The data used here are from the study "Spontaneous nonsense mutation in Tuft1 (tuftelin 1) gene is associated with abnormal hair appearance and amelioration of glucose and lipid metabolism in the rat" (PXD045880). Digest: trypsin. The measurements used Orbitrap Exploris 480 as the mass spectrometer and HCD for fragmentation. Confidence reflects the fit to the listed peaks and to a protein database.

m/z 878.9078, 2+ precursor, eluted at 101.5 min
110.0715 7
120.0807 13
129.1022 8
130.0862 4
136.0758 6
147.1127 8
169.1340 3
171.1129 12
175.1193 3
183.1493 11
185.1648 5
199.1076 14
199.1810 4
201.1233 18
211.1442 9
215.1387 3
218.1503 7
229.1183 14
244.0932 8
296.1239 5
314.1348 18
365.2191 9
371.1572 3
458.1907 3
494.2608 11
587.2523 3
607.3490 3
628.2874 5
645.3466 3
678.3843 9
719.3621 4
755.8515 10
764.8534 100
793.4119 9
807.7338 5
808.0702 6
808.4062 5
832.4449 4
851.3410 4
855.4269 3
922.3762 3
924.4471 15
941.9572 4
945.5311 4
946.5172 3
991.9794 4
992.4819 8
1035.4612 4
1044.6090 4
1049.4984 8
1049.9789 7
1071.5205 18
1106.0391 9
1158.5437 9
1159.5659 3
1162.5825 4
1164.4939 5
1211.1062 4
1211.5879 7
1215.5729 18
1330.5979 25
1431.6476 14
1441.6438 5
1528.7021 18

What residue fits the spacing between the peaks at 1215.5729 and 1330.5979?
The residue matching the gap of 115.0250 is aspartate (D), residue mass 115.0269.

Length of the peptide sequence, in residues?
16 residues long.

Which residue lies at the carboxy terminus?
It is lysine (K).

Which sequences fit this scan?
VEPTDGSFMDAIEFAK
Match probability: 0.99

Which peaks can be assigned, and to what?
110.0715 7 unassigned
120.0807 13 imm F
129.1022 8 y1-H2O
130.0862 4 y1-NH3
136.0758 6 unassigned
147.1127 8 y1
169.1340 3 unassigned
171.1129 12 int PT-CO
175.1193 3 unassigned
183.1493 11 unassigned
185.1648 5 unassigned
199.1076 14 int PT
199.1810 4 unassigned
201.1233 18 a2
211.1442 9 unassigned
215.1387 3 unassigned
218.1503 7 y2
229.1183 14 b2
244.0932 8 unassigned
296.1239 5 int PTD-H2O
314.1348 18 int PTD
365.2191 9 y3
371.1572 3 int PTDG
458.1907 3 int PTDGS
494.2608 11 y4
587.2523 3 unassigned
607.3490 3 y5
628.2874 5 unassigned
645.3466 3 unassigned
678.3843 9 y6
719.3621 4 unassigned
755.8515 10 y14-H2O++
764.8534 100 y14++
793.4119 9 y7
807.7338 5 unassigned
808.0702 6 unassigned
808.4062 5 unassigned
832.4449 4 unassigned
851.3410 4 unassigned
855.4269 3 unassigned
922.3762 3 unassigned
924.4471 15 y8
941.9572 4 unassigned
945.5311 4 unassigned
946.5172 3 unassigned
991.9794 4 unassigned
992.4819 8 unassigned
1035.4612 4 unassigned
1044.6090 4 unassigned
1049.4984 8 unassigned
1049.9789 7 unassigned
1071.5205 18 y9
1106.0391 9 unassigned
1158.5437 9 y10
1159.5659 3 unassigned
1162.5825 4 unassigned
1164.4939 5 unassigned
1211.1062 4 unassigned
1211.5879 7 unassigned
1215.5729 18 y11
1330.5979 25 y12
1431.6476 14 y13
1441.6438 5 unassigned
1528.7021 18 y14